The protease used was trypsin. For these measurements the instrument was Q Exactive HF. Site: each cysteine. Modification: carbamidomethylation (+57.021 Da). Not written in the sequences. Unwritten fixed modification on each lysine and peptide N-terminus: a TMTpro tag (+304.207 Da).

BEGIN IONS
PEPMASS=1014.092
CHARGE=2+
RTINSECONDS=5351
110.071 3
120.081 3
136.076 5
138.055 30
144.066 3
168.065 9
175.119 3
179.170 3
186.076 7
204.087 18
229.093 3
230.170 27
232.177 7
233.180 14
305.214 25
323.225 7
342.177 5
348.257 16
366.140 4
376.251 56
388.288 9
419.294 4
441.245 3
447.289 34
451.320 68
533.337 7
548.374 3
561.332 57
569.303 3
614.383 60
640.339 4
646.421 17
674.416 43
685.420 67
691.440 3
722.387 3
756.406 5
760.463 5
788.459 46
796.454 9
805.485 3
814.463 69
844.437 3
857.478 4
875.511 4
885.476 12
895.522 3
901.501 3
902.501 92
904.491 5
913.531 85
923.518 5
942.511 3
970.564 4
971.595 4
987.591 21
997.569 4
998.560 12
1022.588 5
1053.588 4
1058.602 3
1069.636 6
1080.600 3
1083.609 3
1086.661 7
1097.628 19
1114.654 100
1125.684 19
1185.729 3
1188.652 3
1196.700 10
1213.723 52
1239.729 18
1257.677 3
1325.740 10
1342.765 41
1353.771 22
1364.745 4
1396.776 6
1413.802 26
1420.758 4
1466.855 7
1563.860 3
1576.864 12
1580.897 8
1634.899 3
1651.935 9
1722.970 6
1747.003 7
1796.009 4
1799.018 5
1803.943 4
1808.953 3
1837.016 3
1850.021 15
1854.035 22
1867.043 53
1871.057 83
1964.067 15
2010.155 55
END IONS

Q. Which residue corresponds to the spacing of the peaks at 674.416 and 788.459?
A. Measured gap 114.043 versus residue mass 114.043: a match to asparagine (N).

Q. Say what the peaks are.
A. Imm-Y at 136.08, int. NN at 229.09, tag ion at 305.21, int. NLN at 342.18, a_1+ at 348.26, b_1+ at 376.25, a_2+ at 419.29, int. NNLV at 441.25, b_2+ at 447.29, y_1+ at 451.32, a_3+ at 533.34, b_3+ at 561.33, y_2+ at 614.38, a_4+ at 646.42, b_4+ at 674.42, y_3+ at 685.42, a_5+ at 760.46, b_5+ at 788.46, y_4-H2O+ at 796.45, y_4+ at 814.46, b_6-NH3+ at 885.48, y_5-H2O+ at 895.52, b_6+ at 902.50, y_5+ at 913.53, b_7-H2O+ at 997.57, b_7-NH3+ at 998.56, a_8+ at 1086.66, b_8-NH3+ at 1097.63, b_8+ at 1114.65, y_7+ at 1125.68, a_9+ at 1185.73, b_9-NH3+ at 1196.70, b_9+ at 1213.72, y_8+ at 1239.73, b_10-NH3+ at 1325.74, b_10+ at 1342.77, y_9+ at 1353.77, b_11-NH3+ at 1396.78, b_11+ at 1413.80, y_10+ at 1466.86, y_11-NH3+ at 1563.86, b_12+ at 1576.86, y_11+ at 1580.90, y_12-NH3+ at 1634.90, y_12+ at 1651.94

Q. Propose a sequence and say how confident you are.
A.
- AANLNNLVVEAYK: 0.99

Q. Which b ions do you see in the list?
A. b1, b2, b3, b4, b5, b6, b8, b9, b10, b11 and b12.

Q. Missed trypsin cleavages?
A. None present.

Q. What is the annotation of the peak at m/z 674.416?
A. At m/z 674.416: b_4+, corresponding to the first 4 residues (AANL), charge 1+.